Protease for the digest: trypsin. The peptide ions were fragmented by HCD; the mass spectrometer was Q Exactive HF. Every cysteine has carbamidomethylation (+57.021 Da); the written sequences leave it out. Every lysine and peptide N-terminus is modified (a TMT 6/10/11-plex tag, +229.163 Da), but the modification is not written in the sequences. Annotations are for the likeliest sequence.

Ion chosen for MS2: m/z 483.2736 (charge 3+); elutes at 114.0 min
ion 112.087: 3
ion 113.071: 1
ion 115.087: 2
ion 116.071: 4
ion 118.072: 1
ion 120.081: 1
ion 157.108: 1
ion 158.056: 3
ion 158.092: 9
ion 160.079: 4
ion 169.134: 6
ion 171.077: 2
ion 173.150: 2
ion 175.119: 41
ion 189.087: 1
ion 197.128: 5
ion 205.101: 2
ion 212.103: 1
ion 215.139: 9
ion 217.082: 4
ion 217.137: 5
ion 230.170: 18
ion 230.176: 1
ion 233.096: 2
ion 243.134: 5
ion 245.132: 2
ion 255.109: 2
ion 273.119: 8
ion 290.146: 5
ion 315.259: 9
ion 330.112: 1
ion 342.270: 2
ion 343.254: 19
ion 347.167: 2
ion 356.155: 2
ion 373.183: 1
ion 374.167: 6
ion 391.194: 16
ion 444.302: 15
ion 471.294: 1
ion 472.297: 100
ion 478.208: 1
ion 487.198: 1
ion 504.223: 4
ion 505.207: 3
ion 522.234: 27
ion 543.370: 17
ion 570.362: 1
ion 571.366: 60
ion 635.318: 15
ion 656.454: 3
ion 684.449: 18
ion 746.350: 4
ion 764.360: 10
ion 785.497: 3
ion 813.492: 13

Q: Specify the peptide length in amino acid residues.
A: 10 residues in total.

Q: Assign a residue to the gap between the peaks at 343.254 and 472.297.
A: Taking the difference yields 129.043, in agreement with glutamate (E), residue mass 129.043.

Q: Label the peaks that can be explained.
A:
* 175.119 = y_1 +R
* 290.146 = y_2 +D
* 391.194 = y_3 +T
* 522.234 = y_4 +M
* 635.318 = y_5 +I
* 764.360 = y_6 +E
* 343.254 = b_1 +I
* 472.297 = b_2 +E
* 571.366 = b_3 +V
* 684.449 = b_4 +I
* 813.492 = b_5 +E
* 157.108 = y_1-H2O
* 158.092 = y_1-NH3
* 273.119 = y_2-NH3
* 373.183 = y_3-H2O
* 374.167 = y_3-NH3
* 504.223 = y_4-H2O
* 505.207 = y_4-NH3
* 746.350 = y_6-H2O
* 315.259 = a_1
* 444.302 = a_2
* 543.370 = a_3
* 656.454 = a_4
* 785.497 = a_5
* 189.087 = int TD-CO
* 205.101 = int MT-CO
* 215.139 = int IE-CO
* 217.082 = int TD
* 217.137 = int IM-CO
* 233.096 = int MT
* 243.134 = int IE
* 245.132 = int IM
* 112.087 = imm. R-NH3
* 230.170 = whole tag

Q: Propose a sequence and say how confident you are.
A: IEVIEIMTDR (firm)

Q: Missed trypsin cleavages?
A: Zero.

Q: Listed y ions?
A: y1, y2, y3, y4, y5 and y6.

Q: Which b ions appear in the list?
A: b1, b2, b3, b4 and b5.

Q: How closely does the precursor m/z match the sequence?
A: Compared with the calculated m/z (483.2724), the error amounts to +2.4 ppm.